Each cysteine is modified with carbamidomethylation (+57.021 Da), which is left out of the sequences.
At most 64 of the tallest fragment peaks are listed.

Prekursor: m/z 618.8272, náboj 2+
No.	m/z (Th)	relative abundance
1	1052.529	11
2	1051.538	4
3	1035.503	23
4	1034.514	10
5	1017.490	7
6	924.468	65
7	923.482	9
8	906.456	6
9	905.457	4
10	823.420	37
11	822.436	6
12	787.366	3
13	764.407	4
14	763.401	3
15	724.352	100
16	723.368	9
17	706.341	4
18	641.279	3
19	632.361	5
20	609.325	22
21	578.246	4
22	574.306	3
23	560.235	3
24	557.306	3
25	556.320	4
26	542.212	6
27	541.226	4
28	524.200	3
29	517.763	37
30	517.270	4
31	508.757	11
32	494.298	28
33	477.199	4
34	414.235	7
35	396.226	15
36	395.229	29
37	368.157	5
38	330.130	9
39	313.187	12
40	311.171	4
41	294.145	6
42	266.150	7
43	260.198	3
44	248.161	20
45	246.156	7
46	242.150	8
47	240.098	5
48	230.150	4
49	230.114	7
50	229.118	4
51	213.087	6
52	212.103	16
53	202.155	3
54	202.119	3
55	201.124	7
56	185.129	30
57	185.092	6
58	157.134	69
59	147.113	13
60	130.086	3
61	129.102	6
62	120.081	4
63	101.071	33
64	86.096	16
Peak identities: 147.11 is y1 | 248.16 is y2 | 395.23 is y3 | 494.30 is y4 | 609.33 is y5 | 724.35 is y6 | 823.42 is y7 | 924.47 is y8 | 1052.53 is y9 | 185.13 is b2 | 313.19 is b3 | 414.24 is b4 | 129.10 is y1-H2O | 130.09 is y1-NH3 | 230.15 is y2-H2O | 706.34 is y6-H2O | 906.46 is y8-H2O | 1034.51 is y9-H2O | 1035.50 is y9-NH3 | 517.76 is y9-H2O(2+) | 574.31 is y10-H2O(2+) | 396.23 is b4-H2O | 157.13 is a2 | 201.12 is int(TV) | 202.12 is int(QT-CO) | 212.10 is int(QT-H2O) | 230.11 is int(QT) | 242.15 is int(LQ) | 330.13 is int(VN[Deamidated]D) | 477.20 is int(N[Deamidated]DVF) | 86.10 is imm. L/I | 101.07 is imm. Q | 120.08 is imm. F
Top candidate: ALQTVN[Deamidated]DVFTK
Certainty: secure
Modified residues: deamidation on N6; Formula: C55H89N13O19; Calculated mass: 1235.6398 Da; Precursor error: +0.1 ppm; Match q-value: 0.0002; Neutral mass: 1235.640 Da; Order not fixed by the main ion series: A1-L2

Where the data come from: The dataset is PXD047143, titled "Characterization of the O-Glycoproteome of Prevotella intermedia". The sample derives from Prevotella intermedia ATCC 25611 = DSM 20706. Experimental condition: strain: ATCC 25611. Peptides were generated by digestion with trypsin. MS/MS acquired on Orbitrap Fusion Lumos.